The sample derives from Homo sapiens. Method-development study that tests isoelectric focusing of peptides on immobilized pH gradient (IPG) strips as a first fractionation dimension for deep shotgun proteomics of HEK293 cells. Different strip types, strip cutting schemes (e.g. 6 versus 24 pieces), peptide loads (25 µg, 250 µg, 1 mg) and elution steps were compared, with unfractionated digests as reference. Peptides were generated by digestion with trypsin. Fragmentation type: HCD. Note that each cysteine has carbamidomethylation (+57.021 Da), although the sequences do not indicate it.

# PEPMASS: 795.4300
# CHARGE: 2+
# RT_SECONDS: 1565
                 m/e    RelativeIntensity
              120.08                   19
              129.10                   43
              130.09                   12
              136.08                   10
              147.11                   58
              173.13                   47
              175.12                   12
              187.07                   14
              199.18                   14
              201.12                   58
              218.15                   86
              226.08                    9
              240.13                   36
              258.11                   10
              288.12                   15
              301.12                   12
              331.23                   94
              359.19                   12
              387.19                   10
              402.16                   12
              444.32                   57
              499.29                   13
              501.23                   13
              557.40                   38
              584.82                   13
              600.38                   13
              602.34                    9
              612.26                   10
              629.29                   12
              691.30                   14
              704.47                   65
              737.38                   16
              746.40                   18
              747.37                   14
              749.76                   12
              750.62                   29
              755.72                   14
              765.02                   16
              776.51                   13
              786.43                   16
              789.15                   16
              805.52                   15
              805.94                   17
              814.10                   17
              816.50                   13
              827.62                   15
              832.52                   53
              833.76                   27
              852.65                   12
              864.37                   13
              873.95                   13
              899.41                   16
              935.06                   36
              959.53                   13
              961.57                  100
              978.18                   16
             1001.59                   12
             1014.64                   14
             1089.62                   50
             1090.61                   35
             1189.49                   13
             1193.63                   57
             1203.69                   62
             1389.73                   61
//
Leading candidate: VTGQ(deam)NQEQFLLLAK
Confidence: very strong, 99%
Modified residues: deamidation on Q4
Theoretical neutral mass: 1588.8461 Da
Precursor mass error: -0.4 ppm
Bond coverage: 11 of 13
Neutral mass: 1588.845 Da
Order not fixed by the main ion series: V1-T2, G3-Q4
Fragment matches:
mz,ion
961.57,y8
331.23,y3
218.15,y2
704.47,y6
1203.69,y10
1389.73,y12
201.12,b2
147.11,y1
444.32,y4
832.52,y7
1089.62,y9
173.13,a2
129.10,y1-H2O
557.40,y5
240.13,b3-H2O
120.08,imm. F
786.43,prec-H2O++
737.38,y13-NH3++
288.12,internal TGQ(deam)
187.07,internal GQ(deam)
501.23,b5
359.19,a4
629.29,b6
301.12,internal GQ(deam)N
402.16,internal TGQ(deam)N
130.09,y1-NH3
258.11,internal QE
612.26,b6-NH3
387.19,b4
602.34,y10++